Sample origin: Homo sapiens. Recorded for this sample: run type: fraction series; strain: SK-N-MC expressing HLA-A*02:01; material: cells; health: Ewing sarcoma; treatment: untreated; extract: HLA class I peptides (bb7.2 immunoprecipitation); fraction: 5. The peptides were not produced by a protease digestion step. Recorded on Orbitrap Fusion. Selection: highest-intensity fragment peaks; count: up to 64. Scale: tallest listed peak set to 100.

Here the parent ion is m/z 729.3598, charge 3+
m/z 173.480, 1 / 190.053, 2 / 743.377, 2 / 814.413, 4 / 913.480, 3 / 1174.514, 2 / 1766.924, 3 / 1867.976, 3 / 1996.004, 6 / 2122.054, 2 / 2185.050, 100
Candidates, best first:
#1 (ac)-M(ox)ETSAPRAGSQVVATTARHSA [0.90]
PTMs: acetylation on the N-terminus and oxidation on M1
Error: +1.4 ppm
Cleavages seen: 7 of 20
Protein's organism: Homo sapiens
Order taken from the database: S4-Q11, T15-A21
Marked peaks: {"190.053": "b1", "743.377": "y7", "814.413": "y8", "913.480": "y9", "1174.514": "b11", "1766.924": "y18", "1867.976": "y19"}